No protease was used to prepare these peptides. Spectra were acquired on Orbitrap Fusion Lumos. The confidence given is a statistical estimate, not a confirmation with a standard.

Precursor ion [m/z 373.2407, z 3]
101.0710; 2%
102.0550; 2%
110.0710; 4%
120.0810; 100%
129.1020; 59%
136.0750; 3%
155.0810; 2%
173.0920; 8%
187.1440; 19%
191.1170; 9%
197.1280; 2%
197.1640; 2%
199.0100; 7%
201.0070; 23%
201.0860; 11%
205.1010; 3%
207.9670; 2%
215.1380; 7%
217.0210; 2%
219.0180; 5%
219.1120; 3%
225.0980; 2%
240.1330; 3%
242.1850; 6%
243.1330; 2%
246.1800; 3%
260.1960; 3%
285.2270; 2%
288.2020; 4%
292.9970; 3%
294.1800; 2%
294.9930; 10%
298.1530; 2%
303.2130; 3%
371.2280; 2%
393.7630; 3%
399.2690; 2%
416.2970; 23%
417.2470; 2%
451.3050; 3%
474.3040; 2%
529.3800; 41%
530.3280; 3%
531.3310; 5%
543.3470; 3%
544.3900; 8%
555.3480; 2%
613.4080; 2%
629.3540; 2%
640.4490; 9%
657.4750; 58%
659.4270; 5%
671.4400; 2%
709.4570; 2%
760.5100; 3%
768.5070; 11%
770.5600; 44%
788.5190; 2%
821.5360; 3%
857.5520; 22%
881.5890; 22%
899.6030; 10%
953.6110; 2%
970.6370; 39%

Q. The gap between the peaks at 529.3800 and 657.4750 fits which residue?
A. The gap equals 128.0950 and corresponds to lysine (K), which has a residue mass of 128.0950.

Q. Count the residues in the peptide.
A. Its length is 9 residues.

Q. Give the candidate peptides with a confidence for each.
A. FAELKIKRL
Posterior probability: 99%

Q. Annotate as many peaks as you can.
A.
* 102.0550 = imm E
* 120.0810 = imm F
* 173.0920 = int. AE-CO
* 191.1170 = a2
* 201.0860 = int. AE
* 215.1380 = int. EL-CO
* 219.1120 = b2
* 242.1850 = int. LK
* 243.1330 = int. EL
* 288.2020 = y2
* 371.2280 = int. ELK
* 399.2690 = y3-NH3
* 416.2970 = y3
* 529.3800 = y4
* 640.4490 = y5-NH3
* 657.4750 = y5
* 770.5600 = y6
* 881.5890 = y7-H2O
* 899.6030 = y7
* 953.6110 = y8-NH3
* 970.6370 = y8

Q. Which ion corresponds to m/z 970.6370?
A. You are looking at y8 at m/z 970.6370, which corresponds to the last 8 residues (AELKIKRL), charge 1+.

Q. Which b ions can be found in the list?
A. b2.